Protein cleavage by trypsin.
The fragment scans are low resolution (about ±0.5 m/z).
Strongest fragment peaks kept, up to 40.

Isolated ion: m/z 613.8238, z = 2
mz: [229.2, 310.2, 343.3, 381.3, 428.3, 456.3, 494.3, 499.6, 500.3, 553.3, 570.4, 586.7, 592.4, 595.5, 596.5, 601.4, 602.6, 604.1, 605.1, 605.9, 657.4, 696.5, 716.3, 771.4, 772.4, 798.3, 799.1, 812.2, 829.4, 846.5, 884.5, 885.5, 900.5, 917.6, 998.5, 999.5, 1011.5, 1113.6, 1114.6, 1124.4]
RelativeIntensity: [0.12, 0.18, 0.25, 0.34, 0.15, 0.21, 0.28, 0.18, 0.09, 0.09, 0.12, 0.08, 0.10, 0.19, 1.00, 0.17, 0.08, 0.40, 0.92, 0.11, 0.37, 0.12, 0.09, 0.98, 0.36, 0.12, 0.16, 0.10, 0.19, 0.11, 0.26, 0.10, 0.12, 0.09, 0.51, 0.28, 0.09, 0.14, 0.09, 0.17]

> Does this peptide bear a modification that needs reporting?
No.

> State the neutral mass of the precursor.
1225.633 Da, calculated as (m/z − 1.00728) × 2.

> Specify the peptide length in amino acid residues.
10 residues.

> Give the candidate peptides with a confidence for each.
  LDNLNYLAYK	very high, 99%

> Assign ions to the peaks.
310.2 → y2
381.3 → y3
494.3 → y4
657.4 → y5
771.4 → y6
884.5 → y7
998.5 → y8
1113.6 → y9
229.2 → b2
343.3 → b3
456.3 → b4
570.4 → b5
846.5 → b7
917.6 → b8
553.3 → b5-NH3
716.3 → b6-NH3
829.4 → b7-NH3
900.5 → b8-NH3
428.3 → a4
605.1 → parent-H2O++
772.4 → y6 isotope
885.5 → y7 isotope
999.5 → y8 isotope
1114.6 → y9 isotope

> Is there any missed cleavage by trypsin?
No, none.

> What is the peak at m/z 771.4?
The peak at m/z 771.4 comes from y6, that is, the last 6 residues (NYLAYK), charge 1+.

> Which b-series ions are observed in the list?
b2, b3, b4, b5, b7 and b8.

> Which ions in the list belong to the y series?
y2, y3, y4, y5, y6, y7, y8 and y9.